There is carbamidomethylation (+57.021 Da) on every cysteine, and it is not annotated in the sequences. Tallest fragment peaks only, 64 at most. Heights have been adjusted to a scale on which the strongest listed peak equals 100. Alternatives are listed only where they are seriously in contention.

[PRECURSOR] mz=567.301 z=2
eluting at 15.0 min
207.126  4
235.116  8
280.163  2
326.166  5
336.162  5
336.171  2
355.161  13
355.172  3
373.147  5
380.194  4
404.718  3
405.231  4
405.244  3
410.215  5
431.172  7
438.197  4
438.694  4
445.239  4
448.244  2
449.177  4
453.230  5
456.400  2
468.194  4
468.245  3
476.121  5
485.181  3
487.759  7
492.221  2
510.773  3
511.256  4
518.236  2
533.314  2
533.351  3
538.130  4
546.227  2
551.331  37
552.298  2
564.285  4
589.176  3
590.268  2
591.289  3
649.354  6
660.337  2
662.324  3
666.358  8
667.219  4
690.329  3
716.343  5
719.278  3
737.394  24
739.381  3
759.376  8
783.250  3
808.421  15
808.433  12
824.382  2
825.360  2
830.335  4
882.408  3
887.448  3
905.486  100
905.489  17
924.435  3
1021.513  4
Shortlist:
  LDPAADPHAVK - 0.99
Modifications: none | Theoretical neutral mass: 1132.5877 Da | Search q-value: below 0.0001 | Source protein: Phytoene/squalene synthase family protein (CCNA_02066, A0A0H3CB12) | Protein positions: 137-147 | Neutral mass: 1132.587 Da | Order taken from the database: L1-D2, P7-K11
Annotation: 355.16 [DPAA internal], 404.72 [y_8(2+)], 468.25 [b_5], 551.33 [y_5], 666.36 [y_6], 737.39 [y_7], 808.43 [y_8], 905.49 [y_9]

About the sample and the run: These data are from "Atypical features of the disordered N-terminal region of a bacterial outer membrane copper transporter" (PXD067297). Organism: Caulobacter vibrioides NA1000. Experimental condition: strain: NA1000; medium: PYE. Protease: trypsin. MS instrument: timsTOF Pro.